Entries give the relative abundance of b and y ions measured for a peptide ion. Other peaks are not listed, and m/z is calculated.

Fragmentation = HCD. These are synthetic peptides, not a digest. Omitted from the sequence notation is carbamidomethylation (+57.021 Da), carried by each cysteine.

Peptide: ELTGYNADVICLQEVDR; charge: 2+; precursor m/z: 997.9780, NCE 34
175.119 (100) "y1"
243.134 (75) "b2"
290.146 (14) "y2"
344.182 (22) "b3"
389.214 (14) "y3"
401.203 (8) "b4"
518.257 (29) "y4"
564.266 (21) "b5"
646.315 (20) "y5"
759.400 (12) "y6"
919.430 (39) "y7"
1032.514 (38) "y8"
1131.583 (24) "y9"
1246.610 (18) "y10"
1317.647 (15) "y11"
1431.690 (19) "y12"

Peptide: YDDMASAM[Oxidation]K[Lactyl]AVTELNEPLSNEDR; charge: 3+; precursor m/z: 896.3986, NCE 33
175.119 (16) "y1"
279.098 (6) "b2"
290.146 (7) "y2"
394.124 (27) "b3"
415.704 (12) "y7(2+)"
419.188 (11) "y3"
525.165 (2) "b4"
533.231 (7) "y4"
551.215 (4) "b9(2+)"
586.734 (2) "b10(2+)"
596.202 (7) "b5"
620.263 (26) "y5"
636.268 (1) "b11(2+)"
658.310 (1) "y11(2+)"
683.234 (3) "b6"
686.792 (1) "b12(2+)"
733.348 (11) "y6"
754.271 (3) "b7"
758.368 (1) "y13(2+)"
830.400 (100) "y7"
901.307 (3) "b8"
959.443 (17) "y8"
1073.486 (41) "y9"
1101.423 (3) "b9"
1172.460 (7) "b10"
1186.570 (14) "y10"
1271.528 (3) "b11"
1315.612 (7) "y11"
1416.660 (14) "y12"
1515.729 (4) "y13"
1586.766 (2) "y14"

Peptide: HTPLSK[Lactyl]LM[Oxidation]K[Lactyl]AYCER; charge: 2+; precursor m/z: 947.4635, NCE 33
175.119 (8) "y1"
239.114 (100) "b2"
304.162 (3) "y2"
449.251 (2) "b4"
536.283 (1) "b5"
736.399 (2) "b6"
849.483 (2) "b7"
996.518 (1) "b8"
1196.634 (1) "b9"
1267.672 (1) "b10"

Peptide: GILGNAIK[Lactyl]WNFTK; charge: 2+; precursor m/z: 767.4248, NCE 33
147.113 (27) "y1"
171.113 (44) "b2"
248.160 (21) "y2"
284.197 (10) "b3"
341.218 (7) "b4"
395.229 (21) "y3"
455.261 (4) "b5"
509.272 (60) "y4"
526.298 (5) "b6"
695.351 (76) "y5"
895.467 (100) "y6"
1008.551 (58) "y7"
1079.588 (40) "y8"
1193.631 (26) "y9"
1250.653 (51) "y10"
1363.737 (16) "y11"

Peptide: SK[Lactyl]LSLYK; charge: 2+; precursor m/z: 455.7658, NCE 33
147.113 (50) "y1"
288.155 (63) "b2"
310.176 (78) "y2"
401.239 (20) "b3"
412.250 (6) "y6(2+)"
423.260 (18) "y3"
488.271 (8) "b4"
510.292 (46) "y4"
601.356 (3) "b5"
623.376 (100) "y5"
823.492 (11) "y6"

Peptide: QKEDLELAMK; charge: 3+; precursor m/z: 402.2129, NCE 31
129.084 (1) "b2(2+)"
139.580 (1) "y2(2+)"
147.113 (100) "y1"
231.641 (18) "y4(2+)"
251.119 (8) "b4(2+)"
278.153 (70) "y2"
296.162 (14) "y5(2+)"
307.661 (2) "b5(2+)"
349.190 (83) "y3"
352.704 (2) "y6(2+)"
372.182 (7) "b6(2+)"
386.203 (3) "b3"
462.274 (83) "y4"
501.230 (17) "b4"
538.786 (4) "y9(2+)"
591.317 (40) "y5"
614.314 (6) "b5"
704.401 (9) "y6"
743.357 (11) "b6"
819.428 (5) "y7"
856.441 (1) "b7"
948.471 (6) "y8"

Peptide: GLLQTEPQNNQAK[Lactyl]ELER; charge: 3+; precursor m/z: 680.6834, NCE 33
171.113 (29) "b2"
175.119 (50) "y1"
284.197 (22) "b3"
304.162 (18) "y2"
373.706 (8) "y5(2+)"
417.246 (28) "y3"
513.303 (7) "b5"
546.288 (53) "y4"
642.346 (7) "b6"
651.326 (5) "y10(2+)"
699.852 (54) "y11(2+)"
746.404 (65) "y5"
817.441 (100) "y6"
945.500 (38) "y7"
1059.543 (20) "y8"
1173.586 (48) "y9"
1301.644 (5) "y10"
1398.697 (16) "y11"

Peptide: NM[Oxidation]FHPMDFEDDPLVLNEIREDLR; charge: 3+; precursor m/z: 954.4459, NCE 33
175.119 (21) "y1"
262.086 (30) "b2"
288.203 (100) "y2"
409.154 (11) "b3"
532.273 (5) "y4"
546.213 (16) "b4"
579.317 (5) "y9(2+)"
733.920 (64) "y12(2+)"
791.433 (11) "y13(2+)"
987.002 (10) "y16(2+)"
1044.516 (7) "y17(2+)"
1158.562 (53) "y19(2+)"
1287.567 (4) "b21(2+)"
1395.498 (6) "b11"
1466.833 (9) "y12"

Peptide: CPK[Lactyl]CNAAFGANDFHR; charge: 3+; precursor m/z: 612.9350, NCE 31
156.593 (2) "y2(2+)"
175.119 (54) "y1"
287.640 (4) "y4(2+)"
344.662 (10) "y5(2+)"
380.180 (20) "y6(2+)"
408.691 (6) "y7(2+)"
459.246 (36) "y3"
482.225 (30) "y8(2+)"
511.215 (2) "b8(2+)"
553.262 (3) "y10(2+)"
574.273 (24) "y4"
610.284 (1) "y11(2+)"
688.316 (33) "y5"
732.280 (14) "b5"
759.353 (34) "y6"
763.314 (2) "b13(2+)"
803.317 (1) "b6"
816.375 (100) "y7"
838.884 (1) "y14(2+)"
874.355 (6) "b7"
963.443 (59) "y8"
1034.480 (21) "y9"
1105.517 (3) "y10"
1219.560 (1) "y11"

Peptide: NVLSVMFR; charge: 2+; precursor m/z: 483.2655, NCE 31
175.119 (24) "y1"
214.119 (42) "b2"
322.187 (4) "y2"
327.203 (7) "b3"
453.228 (9) "y3"
552.296 (12) "y4"
639.328 (47) "y5"
752.412 (100) "y6"

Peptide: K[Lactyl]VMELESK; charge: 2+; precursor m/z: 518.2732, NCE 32
147.113 (43) "y1"
234.145 (40) "y2"
300.192 (52) "b2"
337.183 (1) "b5(2+)"
363.187 (11) "y3"
431.232 (14) "b3"
476.271 (26) "y4"
560.275 (6) "b4"
605.314 (12) "y5"
673.359 (6) "b5"
736.355 (100) "y6"
835.423 (23) "y7"
889.434 (1) "b7"

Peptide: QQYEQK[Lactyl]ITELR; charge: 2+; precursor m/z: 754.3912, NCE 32
175.119 (87) "y1"
257.124 (37) "b2"
288.203 (100) "y2"
316.192 (3) "y5(2+)"
417.246 (12) "y3"
420.188 (23) "b3"
439.206 (6) "b6(2+)"
518.293 (92) "y4"
546.272 (10) "b8(2+)"
549.230 (4) "b4"
626.333 (5) "y9(2+)"
631.377 (87) "y5"
667.335 (3) "b10(2+)"
690.362 (8) "y10(2+)"
831.493 (52) "y6"
877.405 (6) "b6"
959.552 (77) "y7"
990.489 (17) "b7"
1088.595 (32) "y8"
1251.658 (68) "y9"
1379.717 (11) "y10"

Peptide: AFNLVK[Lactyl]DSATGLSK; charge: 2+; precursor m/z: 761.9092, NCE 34
147.113 (8) "y1"
219.113 (32) "b2"
234.145 (22) "y2"
333.156 (80) "b3"
347.229 (6) "y3"
404.250 (21) "y4"
446.240 (26) "b4"
489.759 (3) "y9(2+)"
505.298 (24) "y5"
539.293 (3) "y10(2+)"
545.308 (5) "b5"
576.335 (9) "y6"
663.367 (28) "y7"
778.394 (49) "y8"
978.510 (100) "y9"
1077.579 (62) "y10"
1190.663 (15) "y11"
1304.706 (9) "y12"

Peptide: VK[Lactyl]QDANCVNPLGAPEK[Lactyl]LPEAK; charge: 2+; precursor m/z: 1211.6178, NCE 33
147.113 (5) "y1"
218.150 (26) "y2"
300.192 (27) "b2"
347.193 (2) "y3"
428.250 (8) "b3"
444.245 (100) "y4"
543.277 (8) "b4"
557.329 (19) "y5"
614.314 (8) "b5"
728.357 (5) "b6"
757.445 (9) "y6"
983.541 (63) "y8"
1054.578 (10) "y9"
1111.599 (26) "y10"
1224.683 (3) "y11"
1321.736 (46) "y12"
1435.779 (13) "y13"
1534.848 (5) "y14"